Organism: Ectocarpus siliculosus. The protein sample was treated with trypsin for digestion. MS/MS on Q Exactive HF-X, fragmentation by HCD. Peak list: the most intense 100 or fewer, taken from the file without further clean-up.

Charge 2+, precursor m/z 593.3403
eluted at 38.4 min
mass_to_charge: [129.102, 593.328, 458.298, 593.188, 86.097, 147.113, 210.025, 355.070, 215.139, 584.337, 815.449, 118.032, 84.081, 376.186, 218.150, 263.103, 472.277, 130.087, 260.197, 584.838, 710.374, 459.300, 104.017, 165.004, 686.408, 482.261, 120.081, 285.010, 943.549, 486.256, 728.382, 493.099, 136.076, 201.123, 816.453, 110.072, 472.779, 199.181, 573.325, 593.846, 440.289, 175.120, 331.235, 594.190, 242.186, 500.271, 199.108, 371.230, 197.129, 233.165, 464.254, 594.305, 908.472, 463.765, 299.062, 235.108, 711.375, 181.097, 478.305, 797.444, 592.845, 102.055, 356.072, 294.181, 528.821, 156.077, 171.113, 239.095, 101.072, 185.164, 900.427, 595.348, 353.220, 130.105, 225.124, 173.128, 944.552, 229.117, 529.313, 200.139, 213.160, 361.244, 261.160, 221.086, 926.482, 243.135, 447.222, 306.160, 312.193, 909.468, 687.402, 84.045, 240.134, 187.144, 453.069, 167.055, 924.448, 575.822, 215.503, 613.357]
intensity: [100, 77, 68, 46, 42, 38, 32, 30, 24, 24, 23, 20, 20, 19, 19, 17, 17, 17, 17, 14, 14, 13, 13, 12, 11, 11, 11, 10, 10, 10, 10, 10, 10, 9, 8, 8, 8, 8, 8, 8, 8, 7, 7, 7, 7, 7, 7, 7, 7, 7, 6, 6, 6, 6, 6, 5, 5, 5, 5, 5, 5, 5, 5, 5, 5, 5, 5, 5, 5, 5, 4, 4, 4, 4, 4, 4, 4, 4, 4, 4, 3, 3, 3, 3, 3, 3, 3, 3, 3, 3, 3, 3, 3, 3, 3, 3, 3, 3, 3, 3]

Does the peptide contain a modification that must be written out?
No.

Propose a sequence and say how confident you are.
1) ELKEIDPTIK	firm, 99%

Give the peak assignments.
imm E-H2O (84.045) | imm K-NH3 (84.081) | imm L/I (86.097) | a1+ (102.055) | y1-H2O+ (129.102) | y1-NH3+ (130.087) | y1-H2O+ isotope (130.105) | y1+ (147.113) | internal-PT-CO (171.113) | internal-PT-H2O (181.097) | internal-PT (199.108) | internal-ID-CO (201.123) | a2+ (215.139) | b2-H2O+ (225.124) | internal-ID (229.117) | y2-H2O+ (242.186) | b2+ (243.135) | y2+ (260.197) | internal-PTI-H2O (294.181) | internal-PTI (312.193) | b3-H2O+ (353.220) | y3+ (361.244) | b3+ (371.230) | y4-H2O+ (440.289) | y4+ (458.298) | y4+ isotope (459.300) | y8-NH3++ (463.765) | y8++ (472.277) | y8++ isotope (472.779) | b4-H2O+ (482.261) | internal-KEID (486.256) | b4+ (500.271) | y9++ (528.821) | y5+ (573.325) | parent-H2O++ (584.337) | parent-H2O++ isotope (584.838) | b5-H2O+ (595.348) | b5+ (613.357) | y6+ (686.408) | b6-H2O+ (710.374) | b6-H2O+ isotope (711.375) | b6+ (728.382) | y7-H2O+ (797.444) | y7+ (815.449) | y7+ isotope (816.453) | b8-H2O+ (908.472) | b8-H2O+ isotope (909.468) | b8+ (926.482) | y8+ (943.549) | y8+ isotope (944.552)

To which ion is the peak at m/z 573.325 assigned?
m/z 573.325 is identified as y5+, representing the last 5 residues (DPTIK), charge 1+.

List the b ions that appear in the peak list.
b2, b3, b4, b5, b6 and b8.